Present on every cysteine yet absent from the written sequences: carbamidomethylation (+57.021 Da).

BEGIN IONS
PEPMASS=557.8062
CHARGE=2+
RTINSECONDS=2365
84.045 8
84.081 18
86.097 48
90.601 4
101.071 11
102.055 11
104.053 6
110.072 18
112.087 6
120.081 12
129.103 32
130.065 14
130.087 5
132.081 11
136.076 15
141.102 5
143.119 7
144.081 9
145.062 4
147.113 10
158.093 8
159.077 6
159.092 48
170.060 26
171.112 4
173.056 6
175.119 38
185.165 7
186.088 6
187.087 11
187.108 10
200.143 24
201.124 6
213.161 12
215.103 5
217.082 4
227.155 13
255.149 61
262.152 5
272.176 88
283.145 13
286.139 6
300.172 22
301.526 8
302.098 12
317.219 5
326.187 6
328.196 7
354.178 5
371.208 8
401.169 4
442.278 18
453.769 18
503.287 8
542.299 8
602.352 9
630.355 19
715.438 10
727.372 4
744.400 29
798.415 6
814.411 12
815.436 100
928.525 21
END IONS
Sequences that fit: {"WLANAPLSSR": "confident"}
Elemental formula: C50H79N15O14; Theoretical neutral mass: 1113.5931 Da; Precursor mass error: +4.3 ppm; Bond coverage: 6 of 9; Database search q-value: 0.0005; Neutral mass: 1113.598 Da; Order taken from the database: A5-S8
Matched peaks: Imm-L/I = 86.097 | Imm-R-NH3 = 112.087 | y1-NH3 = 158.093 | Imm-W = 159.092 | y1 = 175.119 | internal AN = 186.088 | internal LS = 201.124 | y2 = 262.152 | a2 = 272.176 | b2 = 300.172 | internal ANAP = 354.178 | b3 = 371.208 | y5-NH3 = 542.299 | y6 = 630.355 | y7-NH3 = 727.372 | y7 = 744.400 | y8-NH3 = 798.415 | y8 = 815.436 | y9 = 928.525

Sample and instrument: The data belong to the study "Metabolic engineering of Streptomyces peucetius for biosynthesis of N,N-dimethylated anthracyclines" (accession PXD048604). The sample under study is from Streptomyces peucetius subsp. caesius. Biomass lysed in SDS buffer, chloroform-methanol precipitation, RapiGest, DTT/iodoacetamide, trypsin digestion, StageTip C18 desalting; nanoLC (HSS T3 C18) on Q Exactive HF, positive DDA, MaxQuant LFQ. Proteins were digested with trypsin. Instrument: Q Exactive HF (fragmentation by HCD).